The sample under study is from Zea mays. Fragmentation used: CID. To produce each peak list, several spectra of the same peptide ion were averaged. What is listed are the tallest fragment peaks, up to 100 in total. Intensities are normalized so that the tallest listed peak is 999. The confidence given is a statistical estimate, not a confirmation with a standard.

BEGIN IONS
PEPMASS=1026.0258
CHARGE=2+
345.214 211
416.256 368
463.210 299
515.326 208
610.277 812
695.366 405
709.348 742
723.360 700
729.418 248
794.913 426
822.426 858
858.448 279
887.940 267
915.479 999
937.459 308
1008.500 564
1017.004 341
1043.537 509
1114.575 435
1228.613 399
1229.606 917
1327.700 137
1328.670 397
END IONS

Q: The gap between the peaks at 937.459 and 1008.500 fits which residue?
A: Gap: 71.041 | Match: alanine (A) | Residue mass: 71.037

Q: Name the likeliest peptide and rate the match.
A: LYGEFLVN[Deamidated]AQGEDVVAGIR
Posterior probability: 0.99

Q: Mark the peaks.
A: 345.214 -> y3, 416.256 -> y4, 515.326 -> y5, 729.418 -> y7, 858.448 -> y8, 915.479 -> y9, 1043.537 -> y10, 1114.575 -> y11, 1229.606 -> y12, 1328.670 -> y13, 794.913 -> y15++, 887.940 -> y17++, 463.210 -> b4, 610.277 -> b5, 723.360 -> b6, 822.426 -> b7, 937.459 -> b8, 1008.500 -> b9, 695.366 -> a6, 1017.004 -> parent-H2O++

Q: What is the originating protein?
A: Pyruvate, phosphate dikinase 1, chloroplastic (PPDK1, P11155), residues 342 to 360; number of other genes with the same peptide: 1.

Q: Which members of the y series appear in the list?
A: y3, y4, y5, y7, y8, y9, y10, y11, y12, y13, y15 and y17.

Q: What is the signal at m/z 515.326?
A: At m/z 515.326 the ion is y5, which denotes the last 5 residues (VAGIR), charge 1+.